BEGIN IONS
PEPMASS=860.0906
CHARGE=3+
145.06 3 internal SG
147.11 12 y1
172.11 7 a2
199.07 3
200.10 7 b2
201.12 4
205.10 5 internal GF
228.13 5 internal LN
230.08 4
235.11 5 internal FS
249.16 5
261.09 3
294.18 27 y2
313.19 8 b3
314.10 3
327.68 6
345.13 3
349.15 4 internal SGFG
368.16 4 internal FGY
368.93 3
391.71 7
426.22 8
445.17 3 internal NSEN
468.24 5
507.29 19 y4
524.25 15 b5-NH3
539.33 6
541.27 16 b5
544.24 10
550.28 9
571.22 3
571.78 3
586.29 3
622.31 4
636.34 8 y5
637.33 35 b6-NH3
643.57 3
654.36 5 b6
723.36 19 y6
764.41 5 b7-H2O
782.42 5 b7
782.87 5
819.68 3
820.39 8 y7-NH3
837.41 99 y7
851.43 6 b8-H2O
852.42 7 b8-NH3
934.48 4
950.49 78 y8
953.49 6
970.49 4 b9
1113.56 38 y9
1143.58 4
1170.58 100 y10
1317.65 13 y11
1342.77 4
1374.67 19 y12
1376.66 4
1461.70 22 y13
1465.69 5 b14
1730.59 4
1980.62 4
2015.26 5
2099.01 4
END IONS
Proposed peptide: QALNNLQSTFSGFGYINSENVFK, firm
Modifications: none | Precursor mass error: +0.0 ppm | Backbone bonds with an ion: 18 of 22 | From protein: Replication factor C subunit 2 (Rfc2, Q9WUK4) | Precursor neutral mass: 2577.250 Da

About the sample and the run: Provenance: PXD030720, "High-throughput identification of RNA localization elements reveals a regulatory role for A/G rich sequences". The material is from Mus musculus. Sample conditions: material: RNA pull-down eluate from differentiated neuronal cell lysate; extract: desthiobiotinylated RNA affinity purification. Proteins were subjected to digestion with trypsin. Run on Q Exactive HF. Fragment m/z values are singly charged equivalents where a charge could be assigned, and as recorded otherwise.